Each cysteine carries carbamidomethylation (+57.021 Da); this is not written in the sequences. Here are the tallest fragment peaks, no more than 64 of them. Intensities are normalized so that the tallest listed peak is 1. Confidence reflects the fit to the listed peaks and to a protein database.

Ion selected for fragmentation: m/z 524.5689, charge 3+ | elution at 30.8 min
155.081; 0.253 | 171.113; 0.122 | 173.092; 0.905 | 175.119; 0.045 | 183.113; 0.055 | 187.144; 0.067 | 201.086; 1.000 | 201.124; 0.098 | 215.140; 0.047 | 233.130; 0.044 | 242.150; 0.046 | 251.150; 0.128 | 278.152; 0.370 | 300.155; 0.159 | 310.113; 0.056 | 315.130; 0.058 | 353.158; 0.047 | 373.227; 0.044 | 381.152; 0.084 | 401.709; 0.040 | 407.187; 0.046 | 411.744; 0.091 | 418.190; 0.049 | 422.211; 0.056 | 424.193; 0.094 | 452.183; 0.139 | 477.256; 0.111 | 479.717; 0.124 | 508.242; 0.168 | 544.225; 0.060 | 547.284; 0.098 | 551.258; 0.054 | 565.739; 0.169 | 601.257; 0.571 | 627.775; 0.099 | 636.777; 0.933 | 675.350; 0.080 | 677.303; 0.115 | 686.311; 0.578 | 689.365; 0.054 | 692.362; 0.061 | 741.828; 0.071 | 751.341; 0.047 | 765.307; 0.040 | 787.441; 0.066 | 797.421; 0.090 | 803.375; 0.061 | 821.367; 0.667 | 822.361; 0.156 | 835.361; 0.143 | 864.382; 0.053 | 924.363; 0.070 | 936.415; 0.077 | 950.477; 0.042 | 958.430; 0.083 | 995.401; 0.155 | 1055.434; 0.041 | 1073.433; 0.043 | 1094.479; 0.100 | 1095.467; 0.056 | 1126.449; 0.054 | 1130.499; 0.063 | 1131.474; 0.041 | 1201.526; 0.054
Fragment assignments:
m/z 278.152: y2
m/z 508.242: y4
m/z 821.367: y7
m/z 958.430: y8
m/z 479.717: y8^2+
m/z 565.739: y10^2+
m/z 1201.526: y11
m/z 601.257: y11^2+
m/z 636.777: y12^2+
m/z 686.311: y13^2+
m/z 201.086: b2
m/z 300.155: b3
m/z 751.341: b8
m/z 1055.434: y9-H2O
m/z 627.775: y12-H2O^2+
m/z 677.303: y13-H2O^2+
m/z 741.828: y14-H2O^2+
m/z 173.092: a2
m/z 171.113: internal VA
m/z 242.150: internal VAA
m/z 310.113: internal GDH
m/z 315.130: internal AAGD
m/z 381.152: internal AGDH
m/z 544.225: internal PTDTE
Ranking:
* AEVAAGDHPTDTEMK | high
Modifications: none; Formula: C64H102N18O26S; Precursor error: -5.4 ppm; Matched intensity: 68%; Backbone bonds with an ion: 8 of 14; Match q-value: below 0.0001; Measured neutral mass: 1570.685 Da; Residues whose order the peaks leave open: A1-E2, G6-D7, P9-D11, T12-E13, M14-K15

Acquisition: The biological source of the sample is Cricetulus griseus. Experimental condition: strain: CHO-K1 (monoclonal antibody producing); material: cells; medium: SFM-II; treatment: temperature shift to 31 °C. The digesting enzyme was trypsin. These are HCD spectra acquired on Orbitrap Eclipse.